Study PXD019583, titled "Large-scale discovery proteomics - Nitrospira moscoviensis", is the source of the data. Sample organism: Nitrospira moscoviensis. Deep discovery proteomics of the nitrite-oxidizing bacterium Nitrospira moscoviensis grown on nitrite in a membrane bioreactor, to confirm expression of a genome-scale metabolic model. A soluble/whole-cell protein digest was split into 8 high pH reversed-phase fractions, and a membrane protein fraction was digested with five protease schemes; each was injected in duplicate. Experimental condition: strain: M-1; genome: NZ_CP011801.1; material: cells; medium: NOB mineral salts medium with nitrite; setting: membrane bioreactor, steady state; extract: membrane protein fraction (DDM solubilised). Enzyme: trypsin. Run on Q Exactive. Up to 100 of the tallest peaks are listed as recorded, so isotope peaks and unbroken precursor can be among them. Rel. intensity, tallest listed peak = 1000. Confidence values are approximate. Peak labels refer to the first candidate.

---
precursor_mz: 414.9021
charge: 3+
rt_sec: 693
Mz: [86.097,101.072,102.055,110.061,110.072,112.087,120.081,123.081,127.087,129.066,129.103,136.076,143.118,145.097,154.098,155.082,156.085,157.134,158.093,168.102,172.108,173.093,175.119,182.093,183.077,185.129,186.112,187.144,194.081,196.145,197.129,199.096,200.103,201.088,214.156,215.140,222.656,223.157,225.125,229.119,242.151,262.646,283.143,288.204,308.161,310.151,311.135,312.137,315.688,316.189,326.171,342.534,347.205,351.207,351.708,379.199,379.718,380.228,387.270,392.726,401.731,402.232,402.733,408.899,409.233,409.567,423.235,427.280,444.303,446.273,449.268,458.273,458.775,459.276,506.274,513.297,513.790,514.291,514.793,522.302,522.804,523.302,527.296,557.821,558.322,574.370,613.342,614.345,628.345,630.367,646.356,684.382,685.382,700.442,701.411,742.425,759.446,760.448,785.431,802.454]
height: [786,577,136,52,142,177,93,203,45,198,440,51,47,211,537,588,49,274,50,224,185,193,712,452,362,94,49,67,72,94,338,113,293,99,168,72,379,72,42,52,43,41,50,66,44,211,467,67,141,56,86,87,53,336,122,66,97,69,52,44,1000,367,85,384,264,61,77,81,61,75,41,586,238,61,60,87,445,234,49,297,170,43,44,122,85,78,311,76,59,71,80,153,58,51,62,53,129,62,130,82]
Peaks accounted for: 175.119 y1; 444.303 y3; 222.656 y3 2+; 630.367 y5; 315.688 y5 2+; 701.411 y6; 351.207 y6 2+; 802.454 y7; 401.731 y7 2+; 458.273 y8 2+; 522.302 y9 2+; 557.821 y10 2+; 200.103 b2; 158.093 y1-NH3; 427.280 y3-NH3; 684.382 y6-NH3; 785.431 y7-NH3; 392.726 y7-H2O 2+; 449.268 y8-H2O 2+; 513.297 y9-H2O 2+; 513.790 y9-NH3 2+; 182.093 b2-H2O; 183.077 b2-NH3; 310.151 b3-H2O; 311.135 b3-NH3; 423.235 b4-H2O; 101.072 a1; 172.108 a2; 408.899 p-H2O 3+; 129.066 int AG; 145.097 int TA-CO; 155.082 int TA-H2O; 173.093 int TA; 187.144 int IT-CO; 197.129 int IT-H2O; 214.156 int QI-CO; 215.140 int IT; 242.151 int QI; 86.097 Imm-L/I; 102.055 Imm-E; 112.087 Imm-R-NH3; 156.085 int TA-H2O 13C; 223.157 y3 2+ 13C; 312.137 b3-NH3 13C; 316.189 y5 2+ 13C; 351.708 y6 2+ 13C; 402.232 y7 2+ 13C; 402.733 y7 2+ 13C2; 409.233 p-H2O 3+ 13C; 409.567 p-H2O 3+ 13C2; 458.775 y8 2+ 13C; 459.276 y8 2+ 13C2; 514.291 y9-NH3 2+ 13C; 514.793 y9-NH3 2+ 13C2; 522.804 y9 2+ 13C; 523.302 y9 2+ 13C2; 558.322 y10 2+ 13C; 685.382 y6-NH3 13C
Interpretation: QAQITAGELRR
Estimated probability: 0.99
Not ruled out: n/a
Modified residues: none; Share of listed intensity explained: 74%; Backbone bonds with an ion: 8 of 10; Protein match: OmpA-like domain-containing protein (NITMOv2_2507, A0A0K2GD97); Location: 112-122; Precursor neutral mass: 1241.684 Da; Order not shown by the fragments: G7-E8, L9-R10